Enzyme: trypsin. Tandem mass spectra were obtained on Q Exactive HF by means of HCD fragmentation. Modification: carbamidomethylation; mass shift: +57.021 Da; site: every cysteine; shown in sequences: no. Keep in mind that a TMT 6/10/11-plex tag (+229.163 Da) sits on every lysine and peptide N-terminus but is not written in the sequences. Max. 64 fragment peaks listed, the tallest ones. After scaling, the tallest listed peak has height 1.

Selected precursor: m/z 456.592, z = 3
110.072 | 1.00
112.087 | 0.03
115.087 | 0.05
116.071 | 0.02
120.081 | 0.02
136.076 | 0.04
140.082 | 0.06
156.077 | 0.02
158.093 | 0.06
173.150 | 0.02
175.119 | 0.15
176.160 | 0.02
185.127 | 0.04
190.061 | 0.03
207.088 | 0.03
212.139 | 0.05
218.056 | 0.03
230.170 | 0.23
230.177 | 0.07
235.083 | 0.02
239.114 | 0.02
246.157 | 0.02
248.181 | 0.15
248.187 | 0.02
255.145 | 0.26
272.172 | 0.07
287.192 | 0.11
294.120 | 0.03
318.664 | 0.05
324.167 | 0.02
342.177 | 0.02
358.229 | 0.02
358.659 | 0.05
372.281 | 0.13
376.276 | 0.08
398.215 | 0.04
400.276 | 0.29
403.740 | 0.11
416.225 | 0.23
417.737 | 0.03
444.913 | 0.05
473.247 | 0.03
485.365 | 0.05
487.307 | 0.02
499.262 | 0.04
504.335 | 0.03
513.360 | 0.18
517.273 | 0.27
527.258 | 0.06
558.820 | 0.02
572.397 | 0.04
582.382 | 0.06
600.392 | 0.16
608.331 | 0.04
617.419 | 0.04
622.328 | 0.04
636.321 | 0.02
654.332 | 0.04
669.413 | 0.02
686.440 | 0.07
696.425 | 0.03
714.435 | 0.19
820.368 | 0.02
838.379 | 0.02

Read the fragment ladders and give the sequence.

The precursor has m/z 456.592 and charge 3+, which gives a neutral mass of 1366.754 Da.

y series, C-terminal residue first, counted from water plus a proton (19.018):
y1 175.119: +156.101 = R
y2 272.172: +97.053 = P
y4 416.225: +144.053 = a gap consistent with G + S
y5 517.273: +101.048 = T
y6 654.332: +137.059 = H
Intact peptide (MH+) less the final y ion: 713.43 = a gap of unknown composition

b ladder, read from the N-terminal end, beginning with a proton (1.007):
b1 287.192: +286.185 = G with the terminal +229.16
b2 400.276: +113.084 = L/I
b3 513.360: +113.084 = L/I
b4 600.392: +87.032 = S
b5 714.435: +114.043 = N

Reading, N- to C-terminus: GLLSNHT{144.053}PR (unresolved stretches are given as masses). Each L may be isoleucine.

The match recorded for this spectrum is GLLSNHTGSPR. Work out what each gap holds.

Gap 144.053 -> GS (144.053)
Total: 1366.752 Da calculated, 1366.754 Da from the precursor.

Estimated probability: 0.99
Peak identities: 110.072 [H immonium]; 400.276 [b2]; 517.273 [y5]; 255.145 [y2-NH3]; 416.225 [y4]; 230.170 [cleaved tag]; 714.435 [b5]; 513.360 [b3]; 600.392 [b4]; 175.119 [y1]; 372.281 [a2]; 287.192 [b1]; 686.440 [a5]; 272.172 [y2]; 158.093 [y1-NH3]; 582.382 [b4-H2O]; 485.365 [a3]; 318.664 [y6-H2O(2+)]; 398.215 [y4-H2O]; 572.397 [a4]; 654.332 [y6]; 499.262 [y5-H2O]; 112.087 [R-NH3 immonium]; 696.425 [b5-H2O]; 417.737 [b6-NH3(2+)]; 239.114 [internal HT]; 342.177 [y3-NH3]; 636.321 [y6-H2O]; 838.379 [y8-NH3]